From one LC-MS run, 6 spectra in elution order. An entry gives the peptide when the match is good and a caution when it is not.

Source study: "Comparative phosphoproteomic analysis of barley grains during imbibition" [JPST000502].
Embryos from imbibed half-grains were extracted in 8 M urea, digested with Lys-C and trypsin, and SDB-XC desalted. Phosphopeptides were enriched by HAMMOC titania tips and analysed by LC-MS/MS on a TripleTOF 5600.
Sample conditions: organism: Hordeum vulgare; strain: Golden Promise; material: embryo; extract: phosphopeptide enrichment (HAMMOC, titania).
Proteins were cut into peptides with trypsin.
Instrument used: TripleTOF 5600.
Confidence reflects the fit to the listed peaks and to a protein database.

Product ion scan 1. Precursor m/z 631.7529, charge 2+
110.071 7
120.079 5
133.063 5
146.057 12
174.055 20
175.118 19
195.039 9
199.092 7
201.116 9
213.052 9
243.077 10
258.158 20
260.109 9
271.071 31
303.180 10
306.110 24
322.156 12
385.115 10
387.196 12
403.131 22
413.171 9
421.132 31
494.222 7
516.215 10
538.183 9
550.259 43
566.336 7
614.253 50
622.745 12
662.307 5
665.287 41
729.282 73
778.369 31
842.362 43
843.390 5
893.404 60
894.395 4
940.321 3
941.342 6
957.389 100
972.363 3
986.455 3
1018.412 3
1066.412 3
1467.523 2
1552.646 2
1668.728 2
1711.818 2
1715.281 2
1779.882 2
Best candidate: DW[Trp->Kynurenin]DLDYEM[Oxidation]R (fairly confident)
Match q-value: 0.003
Explained peaks: {"175.118": "y1+", "387.196": "y3-CH4SO+", "413.171": "y6-NH3++", "421.132": "b3+", "550.259": "y4-CH4SO+", "614.253": "y4+", "622.745": "prec-H2O++", "665.287": "y5-CH4SO+", "729.282": "y5+", "778.369": "y6-CH4SO+", "842.362": "y6+", "941.342": "b7+", "957.389": "y7+"}

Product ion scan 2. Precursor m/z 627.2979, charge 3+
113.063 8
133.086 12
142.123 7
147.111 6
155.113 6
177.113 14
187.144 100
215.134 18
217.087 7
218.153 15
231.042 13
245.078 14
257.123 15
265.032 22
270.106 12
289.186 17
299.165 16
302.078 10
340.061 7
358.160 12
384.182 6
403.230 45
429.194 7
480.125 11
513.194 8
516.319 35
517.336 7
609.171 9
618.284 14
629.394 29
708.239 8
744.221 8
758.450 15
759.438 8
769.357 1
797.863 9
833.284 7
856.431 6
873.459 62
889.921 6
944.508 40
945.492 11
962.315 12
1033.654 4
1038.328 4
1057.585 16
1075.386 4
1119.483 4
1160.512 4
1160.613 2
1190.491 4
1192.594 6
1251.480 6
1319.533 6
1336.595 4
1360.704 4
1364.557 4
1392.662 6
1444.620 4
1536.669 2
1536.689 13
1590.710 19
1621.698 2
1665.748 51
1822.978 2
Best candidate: TIAEC[Glutathione]LADELINAAK (fairly confident)
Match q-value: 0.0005
Explained peaks: {"147.111": "y1+", "187.144": "a2+", "218.153": "y2+", "245.078": "DE internal", "257.123": "NAA internal", "289.186": "y3+", "358.160": "DEL internal", "403.230": "y4+", "516.319": "y5+", "629.394": "y6+", "758.450": "y7+", "797.863": "y12++", "856.431": "y8-NH3+", "873.459": "y8+", "889.921": "y14++", "944.508": "y9+", "1057.585": "y10+", "1251.480": "b9+", "1364.557": "b10+", "1665.748": "y13+"}

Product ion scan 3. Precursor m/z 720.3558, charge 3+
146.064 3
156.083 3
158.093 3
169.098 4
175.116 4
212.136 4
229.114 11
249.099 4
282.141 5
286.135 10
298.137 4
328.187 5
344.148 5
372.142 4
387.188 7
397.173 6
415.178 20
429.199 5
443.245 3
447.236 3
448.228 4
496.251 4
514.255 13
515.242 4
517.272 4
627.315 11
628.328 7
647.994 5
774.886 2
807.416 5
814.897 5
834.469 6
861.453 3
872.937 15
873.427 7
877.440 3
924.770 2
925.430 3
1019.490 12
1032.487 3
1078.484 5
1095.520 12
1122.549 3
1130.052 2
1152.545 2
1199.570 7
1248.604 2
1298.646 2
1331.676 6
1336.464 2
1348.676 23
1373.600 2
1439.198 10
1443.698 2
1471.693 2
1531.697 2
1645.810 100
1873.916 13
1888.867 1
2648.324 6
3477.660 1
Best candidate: ADVEVPAEPRPGQADYW[Trp->Kynurenin]VR (tentative)
Explained peaks: {"158.093": "y1-NH3+", "169.098": "PA internal", "175.116": "y1+", "286.135": "b3+", "298.137": "PAE internal", "328.187": "VEV internal", "387.188": "a4+", "397.173": "b4-H2O+", "415.178": "b4+", "447.236": "y3-NH3+", "514.255": "b5+", "627.315": "y4+", "774.886": "y13++", "814.897": "y14-NH3++", "872.937": "y15++", "1078.484": "y9-NH3+", "1095.520": "y9+", "1348.676": "y11+", "1645.810": "y14+", "1873.916": "y16+"}

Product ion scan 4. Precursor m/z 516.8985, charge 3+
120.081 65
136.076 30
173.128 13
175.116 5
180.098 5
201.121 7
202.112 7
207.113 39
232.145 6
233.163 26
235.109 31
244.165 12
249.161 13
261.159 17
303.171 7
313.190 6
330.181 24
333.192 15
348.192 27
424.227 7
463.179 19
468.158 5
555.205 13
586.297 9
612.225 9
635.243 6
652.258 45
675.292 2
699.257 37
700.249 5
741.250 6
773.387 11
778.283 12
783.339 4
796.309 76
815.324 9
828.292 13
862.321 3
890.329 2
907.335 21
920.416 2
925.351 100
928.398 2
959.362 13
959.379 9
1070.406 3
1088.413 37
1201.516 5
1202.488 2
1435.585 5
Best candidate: LSFLYPSC[Glutathione]TGR (fairly confident)
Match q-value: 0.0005
Explained peaks: {"120.081": "imm F", "136.076": "imm Y", "173.128": "a2+", "175.116": "y1+", "201.121": "b2+", "207.113": "SF-CO internal", "233.163": "FL-CO internal", "235.109": "SF internal", "261.159": "FL internal", "330.181": "b3-H2O+", "333.192": "y3+", "348.192": "b3+", "424.227": "FLY internal", "463.179": "y6++", "828.292": "y5+", "907.335": "y6-H2O+", "925.351": "y6+", "1070.406": "y7-H2O+", "1088.413": "y7+", "1201.516": "y8+", "1435.585": "y10+"}

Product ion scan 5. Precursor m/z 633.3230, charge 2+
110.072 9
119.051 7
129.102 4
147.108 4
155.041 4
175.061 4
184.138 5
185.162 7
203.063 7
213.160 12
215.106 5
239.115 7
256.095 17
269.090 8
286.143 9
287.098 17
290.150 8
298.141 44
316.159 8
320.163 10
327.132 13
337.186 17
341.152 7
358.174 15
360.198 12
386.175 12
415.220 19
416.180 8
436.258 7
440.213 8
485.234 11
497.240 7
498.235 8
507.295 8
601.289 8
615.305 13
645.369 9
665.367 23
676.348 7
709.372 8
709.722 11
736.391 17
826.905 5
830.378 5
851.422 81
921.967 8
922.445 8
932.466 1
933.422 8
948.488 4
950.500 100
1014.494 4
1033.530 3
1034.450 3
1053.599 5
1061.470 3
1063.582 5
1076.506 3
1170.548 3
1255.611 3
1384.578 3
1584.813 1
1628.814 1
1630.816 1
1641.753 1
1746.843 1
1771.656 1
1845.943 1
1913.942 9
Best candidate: DSIVDASAAVW[Trp->Kynurenin]K (fairly confident)
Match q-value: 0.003
Explained peaks: {"129.102": "y1-H2O+", "203.063": "b2+", "213.160": "IV internal", "286.143": "VDA internal", "290.150": "VW[Trp->Kynurenin] internal", "298.141": "b3-H2O+", "320.163": "y2-NH3+", "337.186": "y2+", "415.220": "b4+", "436.258": "y3+", "507.295": "y4+", "601.289": "b6+", "665.367": "y6+", "736.391": "y7+", "830.378": "b9+", "851.422": "y8+", "932.466": "y9-H2O+", "950.500": "y9+", "1063.582": "y10+"}

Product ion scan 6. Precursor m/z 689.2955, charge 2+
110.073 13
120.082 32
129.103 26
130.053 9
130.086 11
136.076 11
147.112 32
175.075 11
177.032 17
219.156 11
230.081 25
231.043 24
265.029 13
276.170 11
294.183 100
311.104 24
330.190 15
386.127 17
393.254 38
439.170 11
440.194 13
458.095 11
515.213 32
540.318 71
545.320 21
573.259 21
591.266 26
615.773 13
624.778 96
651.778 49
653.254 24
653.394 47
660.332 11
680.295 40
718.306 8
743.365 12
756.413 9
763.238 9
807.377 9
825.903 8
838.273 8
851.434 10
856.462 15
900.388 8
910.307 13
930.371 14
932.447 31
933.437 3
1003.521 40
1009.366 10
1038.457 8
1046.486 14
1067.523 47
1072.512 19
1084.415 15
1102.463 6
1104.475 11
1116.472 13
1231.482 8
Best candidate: no peptide assigned